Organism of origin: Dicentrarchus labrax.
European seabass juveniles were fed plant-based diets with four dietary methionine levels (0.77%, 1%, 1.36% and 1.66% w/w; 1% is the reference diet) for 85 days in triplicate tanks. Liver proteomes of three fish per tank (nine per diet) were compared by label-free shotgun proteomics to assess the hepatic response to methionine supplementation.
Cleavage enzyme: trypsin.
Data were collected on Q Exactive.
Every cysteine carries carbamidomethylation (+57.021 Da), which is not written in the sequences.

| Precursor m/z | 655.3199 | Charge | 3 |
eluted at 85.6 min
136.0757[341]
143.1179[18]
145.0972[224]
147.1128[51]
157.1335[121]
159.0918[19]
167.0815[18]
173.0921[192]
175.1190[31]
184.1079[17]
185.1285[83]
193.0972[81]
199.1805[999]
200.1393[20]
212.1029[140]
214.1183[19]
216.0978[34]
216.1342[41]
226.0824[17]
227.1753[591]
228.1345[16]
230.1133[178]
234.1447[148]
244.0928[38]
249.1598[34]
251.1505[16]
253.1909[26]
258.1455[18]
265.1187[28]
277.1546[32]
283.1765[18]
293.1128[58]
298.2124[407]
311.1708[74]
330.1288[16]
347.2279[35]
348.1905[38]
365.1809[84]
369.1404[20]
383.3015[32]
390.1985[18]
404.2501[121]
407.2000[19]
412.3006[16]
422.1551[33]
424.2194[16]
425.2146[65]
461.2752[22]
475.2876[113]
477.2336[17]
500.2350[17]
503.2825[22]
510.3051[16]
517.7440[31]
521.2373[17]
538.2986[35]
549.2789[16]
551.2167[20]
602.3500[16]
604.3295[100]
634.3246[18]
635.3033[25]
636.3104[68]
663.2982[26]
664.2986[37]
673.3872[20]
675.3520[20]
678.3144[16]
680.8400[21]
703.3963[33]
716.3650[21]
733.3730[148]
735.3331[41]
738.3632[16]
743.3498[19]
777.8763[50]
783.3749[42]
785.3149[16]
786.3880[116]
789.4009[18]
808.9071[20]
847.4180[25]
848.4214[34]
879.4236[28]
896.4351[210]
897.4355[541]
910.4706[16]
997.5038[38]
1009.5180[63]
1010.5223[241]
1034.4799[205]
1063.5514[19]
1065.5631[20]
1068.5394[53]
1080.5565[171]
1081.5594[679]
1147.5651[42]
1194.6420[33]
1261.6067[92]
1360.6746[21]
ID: TAGYPNVNIHNFSTSWR
Estimated probability: 99%
Elemental formula: C88H126N26O26
Calculated mass: 1962.9337 Da
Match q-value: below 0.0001
Peak labels: 136.0757 is Imm-Y; 145.0972 is a2; 159.0918 is Imm-W; 173.0921 is b2; 175.1190 is y1; 212.1029 is b3-H2O; 230.1133 is b3; 311.1708 is int PNV; 425.2146 is int PNVN; 517.7440 is y8++; 538.2986 is int PNVNI; 549.2789 is y4; 636.3104 is y5; 680.8400 is y11++; 777.8763 is y13-NH3++; 783.3749 is y6; 786.3880 is y13++; 896.4351 is y15++; 1034.4799 is y8; 1147.5651 is y9; 1261.6067 is y10; 1360.6746 is y11